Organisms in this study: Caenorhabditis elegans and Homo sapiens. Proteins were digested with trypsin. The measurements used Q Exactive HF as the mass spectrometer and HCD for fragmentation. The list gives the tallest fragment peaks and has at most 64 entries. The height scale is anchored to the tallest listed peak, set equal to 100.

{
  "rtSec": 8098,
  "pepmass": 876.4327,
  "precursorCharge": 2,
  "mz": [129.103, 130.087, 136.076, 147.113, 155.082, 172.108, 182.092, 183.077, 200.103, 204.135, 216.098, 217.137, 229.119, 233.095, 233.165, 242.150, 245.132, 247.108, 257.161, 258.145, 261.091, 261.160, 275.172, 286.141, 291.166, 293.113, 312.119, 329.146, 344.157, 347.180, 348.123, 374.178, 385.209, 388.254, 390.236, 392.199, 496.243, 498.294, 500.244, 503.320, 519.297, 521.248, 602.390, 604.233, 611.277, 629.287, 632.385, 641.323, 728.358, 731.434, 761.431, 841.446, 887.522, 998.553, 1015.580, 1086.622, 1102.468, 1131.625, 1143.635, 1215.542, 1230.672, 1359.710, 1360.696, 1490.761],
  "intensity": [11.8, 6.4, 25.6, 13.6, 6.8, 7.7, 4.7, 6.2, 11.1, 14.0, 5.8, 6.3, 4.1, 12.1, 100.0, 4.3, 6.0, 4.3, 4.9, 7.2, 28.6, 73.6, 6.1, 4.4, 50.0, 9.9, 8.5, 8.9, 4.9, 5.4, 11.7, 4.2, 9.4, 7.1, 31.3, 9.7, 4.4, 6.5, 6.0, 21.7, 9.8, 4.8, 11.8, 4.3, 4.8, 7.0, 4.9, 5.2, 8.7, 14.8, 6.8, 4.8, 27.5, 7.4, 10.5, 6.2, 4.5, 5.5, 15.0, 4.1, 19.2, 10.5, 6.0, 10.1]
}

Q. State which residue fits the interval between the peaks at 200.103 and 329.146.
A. The two peaks differ by 129.043; this matches glutamate (E), residue mass 129.043.

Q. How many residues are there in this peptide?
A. The peptide has 14 residues.

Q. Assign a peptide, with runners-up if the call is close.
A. {"QAEYEEQIEIMLQK": "very strong"}

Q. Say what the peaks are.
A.
147.113,y1+
275.172,y2+
388.254,y3+
519.297,y4+
632.385,y5+
761.431,y6+
200.103,b2+
329.146,b3+
129.103,y1-H2O+
130.087,y1-NH3+
257.161,y2-H2O+
258.145,y2-NH3+
182.092,b2-H2O+
183.077,b2-NH3+
312.119,b3-NH3+
1102.468,b9-H2O+
1215.542,b10-H2O+
172.108,a2+
136.076,imm(Y)
Probable second peptide in the scan: FIMESGAQGVEVIVSGK [z=2] - y2+ 204.135, b2+ 261.160, y3+ 291.166, y4+ 390.236, b3+ 392.199, y5+ 503.320, y6+ 602.390, y7+ 731.434, y9+ 887.522, y10+ 1015.580, y11+ 1086.622, y12+ 1143.635, y13+ 1230.672, y14+ 1359.710, y15+ 1490.761